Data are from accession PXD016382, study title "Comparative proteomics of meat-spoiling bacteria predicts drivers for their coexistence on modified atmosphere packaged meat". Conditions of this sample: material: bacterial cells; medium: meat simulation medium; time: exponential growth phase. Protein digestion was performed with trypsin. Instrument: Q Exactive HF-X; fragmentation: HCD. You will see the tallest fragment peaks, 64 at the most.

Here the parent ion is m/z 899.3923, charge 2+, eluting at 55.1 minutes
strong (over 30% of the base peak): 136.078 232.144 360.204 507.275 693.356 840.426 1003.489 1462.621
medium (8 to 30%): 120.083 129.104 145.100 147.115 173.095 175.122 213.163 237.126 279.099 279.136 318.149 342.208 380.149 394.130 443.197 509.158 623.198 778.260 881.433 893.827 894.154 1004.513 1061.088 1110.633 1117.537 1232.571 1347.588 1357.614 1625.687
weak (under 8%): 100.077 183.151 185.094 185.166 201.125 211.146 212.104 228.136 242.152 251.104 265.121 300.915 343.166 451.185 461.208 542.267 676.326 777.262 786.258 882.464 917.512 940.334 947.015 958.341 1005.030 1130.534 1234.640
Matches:
* ATYDDDNYFWFQGR (confidence 99%)
Mods: none
Mass error: +15.0 ppm
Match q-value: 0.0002
Precursor neutral mass: 1796.770 Da
Order taken from the database: A1-T2
Fragment matches: y1 +R 175.122 | y2 +G 232.144 | y3 +Q 360.204 | y4 +F 507.275 | y5 +W 693.356 | y6 +F 840.426 | y7 +Y 1003.489 | y8 +N 1117.537 | y9 +D 1232.571 | y10 +D 1347.588 | y11 +D 1462.621 | y12 +Y 1625.687 | b2 +AT 173.095 | b4 +YD 451.185 | y5-NH3 676.326 | b3-H2O 318.149 | b7-NH3 778.260 | b8-H2O 940.334 | a2 145.100 | TY-CO internal 237.126 | YD-CO internal 251.104 | TY internal 265.121 | YD internal 279.099 | TYD internal 380.149 | YDD internal 394.130 | YDDD internal 509.158 | F immonium 120.083 | Y immonium 136.078